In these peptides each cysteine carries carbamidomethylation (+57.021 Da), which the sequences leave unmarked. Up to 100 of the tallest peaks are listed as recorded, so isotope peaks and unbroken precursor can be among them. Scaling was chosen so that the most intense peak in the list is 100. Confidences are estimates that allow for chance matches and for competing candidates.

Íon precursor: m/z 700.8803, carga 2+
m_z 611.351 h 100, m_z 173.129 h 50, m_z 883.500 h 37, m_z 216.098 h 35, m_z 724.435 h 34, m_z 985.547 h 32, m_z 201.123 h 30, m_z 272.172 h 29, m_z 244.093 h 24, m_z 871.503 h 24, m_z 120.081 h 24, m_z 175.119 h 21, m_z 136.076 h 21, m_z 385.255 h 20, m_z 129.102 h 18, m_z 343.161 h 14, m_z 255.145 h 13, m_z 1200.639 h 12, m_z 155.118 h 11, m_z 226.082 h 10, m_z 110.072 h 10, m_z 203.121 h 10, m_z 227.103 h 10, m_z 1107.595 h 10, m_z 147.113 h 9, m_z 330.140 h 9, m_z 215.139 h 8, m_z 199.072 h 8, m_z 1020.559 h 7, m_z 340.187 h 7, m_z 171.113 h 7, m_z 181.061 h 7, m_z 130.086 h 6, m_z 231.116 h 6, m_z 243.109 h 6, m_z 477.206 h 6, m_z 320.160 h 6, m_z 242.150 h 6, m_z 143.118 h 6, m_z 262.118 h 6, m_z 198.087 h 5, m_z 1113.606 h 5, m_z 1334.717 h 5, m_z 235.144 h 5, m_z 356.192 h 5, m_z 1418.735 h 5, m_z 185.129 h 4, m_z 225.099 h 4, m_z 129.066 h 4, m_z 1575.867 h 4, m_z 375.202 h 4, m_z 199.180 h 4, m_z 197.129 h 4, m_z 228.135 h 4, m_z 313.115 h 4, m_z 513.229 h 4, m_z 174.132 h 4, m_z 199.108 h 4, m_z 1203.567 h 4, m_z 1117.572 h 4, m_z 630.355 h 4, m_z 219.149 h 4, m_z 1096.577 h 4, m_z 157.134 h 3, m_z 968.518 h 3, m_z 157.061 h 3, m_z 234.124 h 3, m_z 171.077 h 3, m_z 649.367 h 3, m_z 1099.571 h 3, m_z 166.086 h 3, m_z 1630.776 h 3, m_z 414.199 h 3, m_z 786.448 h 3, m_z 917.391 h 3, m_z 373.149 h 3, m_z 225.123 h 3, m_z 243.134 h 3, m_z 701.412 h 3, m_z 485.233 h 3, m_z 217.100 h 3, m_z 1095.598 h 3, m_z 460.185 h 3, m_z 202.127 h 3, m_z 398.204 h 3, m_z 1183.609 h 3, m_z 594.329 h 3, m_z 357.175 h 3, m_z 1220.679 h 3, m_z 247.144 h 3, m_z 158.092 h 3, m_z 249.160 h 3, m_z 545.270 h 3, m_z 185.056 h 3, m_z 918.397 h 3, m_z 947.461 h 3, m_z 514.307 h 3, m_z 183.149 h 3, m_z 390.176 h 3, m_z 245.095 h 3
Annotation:
611.351 → y5
173.129 → a2
216.098 → int SQ
724.435 → y6
985.547 → y8
201.123 → b2
272.172 → y2
871.503 → y7
120.081 → imm F
175.119 → y1
385.255 → y3
255.145 → y2-NH3
1200.639 → y10
227.103 → int PE
330.140 → int SQN
215.139 → int EI-CO
340.187 → int LPE
243.109 → int QN
477.206 → int SQNF
262.118 → int NF
198.087 → int SQ-H2O
1113.606 → y9
375.202 → int NFL
513.229 → b5-NH3
174.132 → a2 M+1
199.108 → int PE-CO
1096.577 → y9-NH3
968.518 → y8-NH3
234.124 → int NF-CO
225.123 → int EI-H2O
243.134 → int EI
217.100 → int SQ M+1
1095.598 → y9-H2O
202.127 → b2 M+1
398.204 → b4-H2O
1183.609 → y10-NH3
594.329 → y5-NH3
158.092 → y1-NH3
390.176 → int QNF
First choice: SLSQNFLPEIPR
Assignment confidence: high
Modifications: none
Calculated monoisotopic mass: 1399.7460 Da
Mass error: +0.1 ppm
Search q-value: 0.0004
Residues whose order the peaks leave open: S1-L2, P8-E9

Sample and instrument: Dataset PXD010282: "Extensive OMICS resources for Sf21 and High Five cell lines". Organisms in this study: Spodoptera frugiperda and Trichoplusia ni. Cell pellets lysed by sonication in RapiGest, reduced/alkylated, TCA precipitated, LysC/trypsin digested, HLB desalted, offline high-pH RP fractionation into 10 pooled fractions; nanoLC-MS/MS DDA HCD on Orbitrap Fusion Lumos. Conditions of this sample: strain: Sf21; material: cells; extract: tryptic peptides, high pH reversed-phase prefractionated; method: MaxQuant Andromeda peak list, HCD FTMS. Proteins were subjected to digestion with trypsin. Where isotope peaks gave a fragment's charge, it was converted to its singly charged m/z.